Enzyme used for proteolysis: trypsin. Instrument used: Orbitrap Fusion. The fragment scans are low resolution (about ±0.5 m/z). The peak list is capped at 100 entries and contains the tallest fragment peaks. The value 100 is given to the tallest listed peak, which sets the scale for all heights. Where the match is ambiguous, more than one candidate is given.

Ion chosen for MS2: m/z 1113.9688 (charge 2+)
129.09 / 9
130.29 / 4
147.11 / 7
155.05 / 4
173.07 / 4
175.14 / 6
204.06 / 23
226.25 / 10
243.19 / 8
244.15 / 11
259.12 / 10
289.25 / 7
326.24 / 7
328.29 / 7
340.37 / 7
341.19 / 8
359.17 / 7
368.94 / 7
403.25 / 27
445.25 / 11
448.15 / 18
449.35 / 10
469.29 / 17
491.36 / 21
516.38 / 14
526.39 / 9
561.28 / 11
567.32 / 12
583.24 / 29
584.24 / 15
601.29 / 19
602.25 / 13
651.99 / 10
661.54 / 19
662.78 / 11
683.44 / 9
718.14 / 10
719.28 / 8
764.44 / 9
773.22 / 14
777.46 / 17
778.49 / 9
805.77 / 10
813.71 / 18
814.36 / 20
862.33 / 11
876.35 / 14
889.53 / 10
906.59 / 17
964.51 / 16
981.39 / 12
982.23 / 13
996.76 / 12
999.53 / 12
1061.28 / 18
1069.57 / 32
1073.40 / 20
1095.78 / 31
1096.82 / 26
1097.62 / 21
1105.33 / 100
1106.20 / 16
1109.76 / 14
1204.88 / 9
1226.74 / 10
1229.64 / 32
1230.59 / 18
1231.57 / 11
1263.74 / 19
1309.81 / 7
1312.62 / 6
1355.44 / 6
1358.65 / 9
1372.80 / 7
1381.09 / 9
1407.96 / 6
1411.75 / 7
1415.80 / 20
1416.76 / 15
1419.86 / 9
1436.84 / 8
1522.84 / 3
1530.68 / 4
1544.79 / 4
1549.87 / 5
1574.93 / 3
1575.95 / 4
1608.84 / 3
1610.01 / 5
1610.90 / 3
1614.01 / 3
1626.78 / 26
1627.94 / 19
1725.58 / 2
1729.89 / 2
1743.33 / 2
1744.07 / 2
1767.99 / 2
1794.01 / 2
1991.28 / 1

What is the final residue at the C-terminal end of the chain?
Arginine, i.e. R.

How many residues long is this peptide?
A total of 17 residues.

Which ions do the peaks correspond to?
175.14 (y1) | 226.25 (b2-NH3) | 243.19 (b2) | 289.25 (y2) | 340.37 (b3-NH3) | 403.25 (y3) | 469.29 (b4-NH3) | 516.38 (y4) | 583.24 (b5-H2O) | 601.29 (b5) | 777.46 (y6) | 778.49 (y6 M+1) | 889.53 (y7-NH3) | 906.59 (y7) | 981.39 (b8-NH3) | 1069.57 (y8) | 1105.33 (parent-H2O²⁺) | 1229.64 (y9) | 1230.59 (y9 M+1) | 1415.80 (y10) | 1416.76 (y10 M+1) | 1608.84 (y12-H2O) | 1626.78 (y12) | 1627.94 (y12 M+1)

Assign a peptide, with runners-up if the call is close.
QNNEDPNWC[+57.0215]YENFINNR - 0.99

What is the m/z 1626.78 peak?
The ion y12 gives the peak at m/z 1626.78; it corresponds to the last 12 residues (PNWCYENFINNR), charge 1+.